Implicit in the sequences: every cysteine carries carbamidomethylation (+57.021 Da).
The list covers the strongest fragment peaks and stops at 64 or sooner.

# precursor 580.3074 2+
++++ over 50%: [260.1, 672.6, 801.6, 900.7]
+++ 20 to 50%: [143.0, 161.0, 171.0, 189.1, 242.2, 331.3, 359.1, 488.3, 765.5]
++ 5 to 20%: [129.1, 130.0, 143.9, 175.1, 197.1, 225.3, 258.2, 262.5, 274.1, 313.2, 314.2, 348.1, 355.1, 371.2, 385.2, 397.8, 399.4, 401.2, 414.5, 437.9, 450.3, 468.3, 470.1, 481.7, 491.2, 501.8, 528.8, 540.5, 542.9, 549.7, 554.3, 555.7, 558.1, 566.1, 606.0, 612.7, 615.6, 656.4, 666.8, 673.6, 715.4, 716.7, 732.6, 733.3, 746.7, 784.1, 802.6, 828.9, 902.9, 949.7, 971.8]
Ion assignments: 161.0 [a2]; 171.0 [b2-H2O]; 175.1 [y1]; 189.1 [b2]; 242.2 [b3-H2O]; 260.1 [b3]; 274.1 [y2]; 331.3 [a4]; 359.1 [b4]; 401.2 [y7^2]; 488.3 [b5]; 615.6 [y5]; 672.6 [y6]; 673.6 [y6 M+1]; 801.6 [y7]; 802.6 [y7 M+1]; 900.7 [y8]; 971.8 [y9]
Top hit: TSAVEGNQVVR (firm)
Mods: none
Calculated mass: 1158.5993 Da
Precursor mass error: +0.8 ppm
Matched intensity: 52%
Bond coverage: 7 of 10

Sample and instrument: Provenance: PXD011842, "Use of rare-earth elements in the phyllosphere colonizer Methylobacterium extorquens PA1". This one is from Methylorubrum extorquens PA1. Sample conditions: strain: PA1; material: bacterial cells. Enzymatic digestion was performed using trypsin. Fragment spectra were generated by HCD and measured on Orbitrap Fusion. MS2 resolution: low (0.5 m/z tolerance).